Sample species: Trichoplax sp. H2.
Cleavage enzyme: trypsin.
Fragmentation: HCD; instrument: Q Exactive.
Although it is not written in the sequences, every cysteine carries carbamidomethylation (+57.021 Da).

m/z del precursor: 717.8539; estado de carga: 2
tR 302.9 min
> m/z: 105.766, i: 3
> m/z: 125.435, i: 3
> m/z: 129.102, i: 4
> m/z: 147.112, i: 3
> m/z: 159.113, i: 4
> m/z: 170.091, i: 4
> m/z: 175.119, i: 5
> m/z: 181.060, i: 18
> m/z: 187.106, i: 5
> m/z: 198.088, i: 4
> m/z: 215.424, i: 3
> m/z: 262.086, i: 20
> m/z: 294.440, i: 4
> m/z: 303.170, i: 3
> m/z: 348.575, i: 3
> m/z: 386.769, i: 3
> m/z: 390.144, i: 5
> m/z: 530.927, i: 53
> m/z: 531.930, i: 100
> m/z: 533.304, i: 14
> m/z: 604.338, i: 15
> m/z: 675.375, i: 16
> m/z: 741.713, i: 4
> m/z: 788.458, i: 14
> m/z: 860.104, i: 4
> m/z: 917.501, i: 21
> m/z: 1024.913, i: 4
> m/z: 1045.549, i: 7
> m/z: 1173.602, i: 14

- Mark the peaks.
  175.119 [y1 +R] | 533.304 [y5] | 604.338 [y6 +A] | 675.375 [y7 +A] | 788.458 [y8 +L] | 917.501 [y9 +E] | 1045.549 [y10 +Q] | 1173.602 [y11 +Q] | 262.086 [b2 +NM(+15.99)] | 390.144 [b3 +Q] | 198.088 [b2-CH4SO]

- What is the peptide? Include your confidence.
  * NM(+15.99)QQELAASLASR, 99%

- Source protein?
  F-actin-capping protein subunit beta (TRIADDRAFT_64014, B3RZI5, Trichoplax adhaerens), residues 274 to 286.

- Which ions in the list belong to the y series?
  y1, y5, y6, y7, y8, y9, y10 and y11.